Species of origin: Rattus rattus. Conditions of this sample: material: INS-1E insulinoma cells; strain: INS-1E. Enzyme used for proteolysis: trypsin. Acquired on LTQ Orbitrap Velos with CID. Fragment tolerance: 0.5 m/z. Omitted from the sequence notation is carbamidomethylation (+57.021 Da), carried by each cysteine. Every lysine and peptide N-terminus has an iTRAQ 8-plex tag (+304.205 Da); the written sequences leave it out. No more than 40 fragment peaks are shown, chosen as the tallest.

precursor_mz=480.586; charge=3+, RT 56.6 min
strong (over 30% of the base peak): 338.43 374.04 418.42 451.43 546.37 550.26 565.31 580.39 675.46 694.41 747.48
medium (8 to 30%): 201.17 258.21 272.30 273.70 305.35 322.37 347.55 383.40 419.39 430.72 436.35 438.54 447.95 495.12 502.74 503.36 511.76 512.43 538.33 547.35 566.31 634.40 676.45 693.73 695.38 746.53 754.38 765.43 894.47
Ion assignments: 322.37 -> y2 | 374.04 -> b4(2+) | 383.40 -> y6(2+) | 418.42 -> b1 | 419.39 -> b1 13C | 436.35 -> y3 | 438.54 -> b5(2+) | 447.95 -> y7(2+) | 502.74 -> b6(2+) or y8-H2O(2+) | 511.76 -> y8(2+) | 546.37 -> b2 | 547.35 -> b2 13C | 565.31 -> y4 | 566.31 -> y4 13C | 675.46 -> b3 | 676.45 -> b3 13C | 694.41 -> y5 | 695.38 -> y5 13C | 746.53 -> b4 | 765.43 -> y6 | 894.47 -> y7
Sequences that fit:
* IQEAEENFR 99%
Formula: C55[13C]7H98N17[15N]O21 | Monoisotopic mass: 1438.7359 Da | Backbone bonds with an ion: 7 of 8 | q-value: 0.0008 | Observed mass: 1438.736 Da | Residues the ladder does not order: F8-R9